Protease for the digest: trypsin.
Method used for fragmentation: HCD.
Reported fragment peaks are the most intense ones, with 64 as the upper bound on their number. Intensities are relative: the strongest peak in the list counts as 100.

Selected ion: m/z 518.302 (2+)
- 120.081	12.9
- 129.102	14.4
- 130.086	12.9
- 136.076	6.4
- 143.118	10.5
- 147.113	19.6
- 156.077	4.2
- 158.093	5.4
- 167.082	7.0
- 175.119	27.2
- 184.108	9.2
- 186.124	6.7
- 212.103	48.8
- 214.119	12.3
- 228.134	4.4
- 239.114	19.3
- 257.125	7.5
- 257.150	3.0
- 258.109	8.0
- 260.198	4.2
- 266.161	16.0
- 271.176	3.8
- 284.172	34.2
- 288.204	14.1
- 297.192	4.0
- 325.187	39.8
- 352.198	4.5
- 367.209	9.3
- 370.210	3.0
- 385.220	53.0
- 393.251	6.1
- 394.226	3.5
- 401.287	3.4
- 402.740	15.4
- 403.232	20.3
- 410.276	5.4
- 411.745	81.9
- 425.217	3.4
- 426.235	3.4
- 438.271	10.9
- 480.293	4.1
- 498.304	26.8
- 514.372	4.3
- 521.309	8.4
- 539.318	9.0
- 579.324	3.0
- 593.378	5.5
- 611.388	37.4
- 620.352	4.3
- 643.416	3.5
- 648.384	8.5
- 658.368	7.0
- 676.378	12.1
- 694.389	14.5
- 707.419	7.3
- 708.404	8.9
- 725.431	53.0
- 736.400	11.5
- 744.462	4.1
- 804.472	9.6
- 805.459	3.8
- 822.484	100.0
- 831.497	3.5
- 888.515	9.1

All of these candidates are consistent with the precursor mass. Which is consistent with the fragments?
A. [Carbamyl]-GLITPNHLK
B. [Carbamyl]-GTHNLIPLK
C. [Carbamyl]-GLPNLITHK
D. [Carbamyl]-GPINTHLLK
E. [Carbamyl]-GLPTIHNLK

C, peptide [Carbamyl]-GLPNLITHK.

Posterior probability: 99%
Assignments: 129.102 y1-H2O; 130.086 y1-NH3; 147.113 y1; 184.108 int PN-CO; 186.124 a2; 212.103 int PN; 214.119 b2; 228.134 int NL; 239.114 int TH; 266.161 y2-H2O; 284.172 y2; 297.192 y5-H2O++; 325.187 int LPN; 352.198 int ITH; 367.209 y3-H2O; 385.220 y3; 402.740 y7-H2O++; 403.232 y7-NH3++; 411.745 y7++; 425.217 b4; 438.271 int LPNL; 480.293 y4-H2O; 498.304 y4; 539.318 int PNLIT; 593.378 y5-H2O; 611.388 y5; 676.378 int PNLITH; 707.419 y6-H2O; 708.404 y6-NH3; 725.431 y6; 804.472 y7-H2O; 805.459 y7-NH3; 822.484 y7